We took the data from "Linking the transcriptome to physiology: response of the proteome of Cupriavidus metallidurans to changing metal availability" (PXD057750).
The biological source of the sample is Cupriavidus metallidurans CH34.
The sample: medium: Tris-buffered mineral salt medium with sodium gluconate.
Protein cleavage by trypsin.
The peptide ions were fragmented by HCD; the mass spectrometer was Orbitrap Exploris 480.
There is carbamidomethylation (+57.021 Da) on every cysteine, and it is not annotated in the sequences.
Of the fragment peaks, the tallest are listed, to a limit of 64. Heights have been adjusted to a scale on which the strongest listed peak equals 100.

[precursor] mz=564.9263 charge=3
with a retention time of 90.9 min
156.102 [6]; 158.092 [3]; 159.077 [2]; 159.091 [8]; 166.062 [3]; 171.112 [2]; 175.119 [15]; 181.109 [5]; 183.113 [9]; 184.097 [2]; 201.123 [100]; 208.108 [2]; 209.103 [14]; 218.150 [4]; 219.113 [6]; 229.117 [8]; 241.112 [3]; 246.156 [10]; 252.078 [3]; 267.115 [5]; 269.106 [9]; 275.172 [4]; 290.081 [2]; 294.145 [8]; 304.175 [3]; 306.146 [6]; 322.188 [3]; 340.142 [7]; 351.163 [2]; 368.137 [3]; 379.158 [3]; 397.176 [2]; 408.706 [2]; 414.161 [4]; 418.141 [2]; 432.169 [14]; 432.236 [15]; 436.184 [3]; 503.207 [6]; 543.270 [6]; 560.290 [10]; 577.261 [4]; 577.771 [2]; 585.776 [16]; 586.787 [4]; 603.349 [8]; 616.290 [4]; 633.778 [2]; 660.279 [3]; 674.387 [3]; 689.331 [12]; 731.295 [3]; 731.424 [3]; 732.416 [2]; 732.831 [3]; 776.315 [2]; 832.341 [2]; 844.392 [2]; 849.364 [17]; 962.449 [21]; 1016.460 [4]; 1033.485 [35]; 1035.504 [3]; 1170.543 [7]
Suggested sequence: DLYMHALCEQWAR (99%)
Modified residues: only the fixed ones; Elemental formula: C74H109N21O21S2; Precursor mass error: +1.3 ppm; Matched intensity: 76%; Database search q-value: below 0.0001; Species: Cupriavidus metallidurans; Residues the ladder does not order: D1-L2, Y3-M4
Fragment matches: 201.123 -> a_2, 1033.485 -> y_8, 962.449 -> y_7, 849.364 -> y_6, 585.776 -> y_9^2, 432.236 -> y_3, 175.119 -> y_1, 432.169 -> YMH internal, 209.103 -> HA internal, 689.331 -> y_5, 246.156 -> y_2, 560.290 -> y_4, 269.106 -> MH internal, 229.117 -> b_2, 159.091 -> imm. W, 1170.543 -> y_9, 340.142 -> MHA internal, 503.207 -> YMHA internal, 543.270 -> y_4-17, 181.109 -> HA-28 internal, 1016.460 -> y_8-17, 577.261 -> y_9-17^2, 732.831 -> y_11^2, 241.112 -> MH-28 internal, 158.092 -> y_1-17, 322.188 -> HAL internal, 660.279 -> b_5, 832.341 -> y_6-17, 844.392 -> b_7, 208.108 -> y_3-17^2, 290.081 -> CE internal, 418.141 -> CEQ internal